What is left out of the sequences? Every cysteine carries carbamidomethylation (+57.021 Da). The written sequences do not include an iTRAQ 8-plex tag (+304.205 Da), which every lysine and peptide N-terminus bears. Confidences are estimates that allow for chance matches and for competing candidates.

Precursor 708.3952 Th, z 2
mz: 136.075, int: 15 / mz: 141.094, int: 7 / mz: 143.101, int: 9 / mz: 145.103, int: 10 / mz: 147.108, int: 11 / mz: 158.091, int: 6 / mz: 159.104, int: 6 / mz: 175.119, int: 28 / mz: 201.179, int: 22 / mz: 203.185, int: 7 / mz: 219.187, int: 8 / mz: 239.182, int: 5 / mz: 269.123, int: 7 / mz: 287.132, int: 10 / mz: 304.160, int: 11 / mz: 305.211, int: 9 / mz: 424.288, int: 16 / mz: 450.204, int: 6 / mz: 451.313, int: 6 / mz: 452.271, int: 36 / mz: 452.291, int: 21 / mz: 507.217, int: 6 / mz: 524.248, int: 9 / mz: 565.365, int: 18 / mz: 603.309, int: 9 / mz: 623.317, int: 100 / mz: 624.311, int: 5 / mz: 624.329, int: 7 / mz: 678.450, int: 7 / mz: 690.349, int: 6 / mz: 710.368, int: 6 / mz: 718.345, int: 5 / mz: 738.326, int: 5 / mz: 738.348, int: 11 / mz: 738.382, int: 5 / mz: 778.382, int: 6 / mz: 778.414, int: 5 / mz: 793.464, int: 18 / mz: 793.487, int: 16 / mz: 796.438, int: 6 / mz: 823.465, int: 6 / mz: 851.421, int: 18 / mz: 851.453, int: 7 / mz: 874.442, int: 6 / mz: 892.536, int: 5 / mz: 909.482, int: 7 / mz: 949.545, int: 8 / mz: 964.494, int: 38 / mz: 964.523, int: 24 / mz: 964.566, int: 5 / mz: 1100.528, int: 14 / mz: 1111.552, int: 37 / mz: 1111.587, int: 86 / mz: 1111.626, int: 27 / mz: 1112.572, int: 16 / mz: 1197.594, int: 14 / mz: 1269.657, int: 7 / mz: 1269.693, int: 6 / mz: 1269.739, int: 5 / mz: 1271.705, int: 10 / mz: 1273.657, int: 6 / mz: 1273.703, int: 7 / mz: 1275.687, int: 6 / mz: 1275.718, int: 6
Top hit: FIIDVGYER
Match probability: 99%
PTMs: only the fixed ones
Formula: C59[13C]7H102N15[15N]O18
Intensity explained: 36%
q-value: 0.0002
Order taken from the database: G6-Y7
Peak annotations:
- y1, 175.119
- y2, 304.160
- y4, 524.248
- y5, 623.317
- y6, 738.348
- y7, 851.421
- y8, 964.523
- b2, 565.365
- b3, 678.450
- b4, 793.487
- b5, 892.536
- y1-NH3, 158.091
- y2-NH3, 287.132
- y3-NH3, 450.204
- y4-NH3, 507.217
- a1, 424.288
- imm. Y, 136.075
- whole tag, 305.211

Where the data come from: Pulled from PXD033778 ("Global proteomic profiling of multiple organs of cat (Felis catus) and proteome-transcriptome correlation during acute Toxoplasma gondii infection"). The biological source of the sample is Felis catus. Sample details: time: 7 days post-infection. Protease for the digest: trypsin. Instrument used: TripleTOF 5600.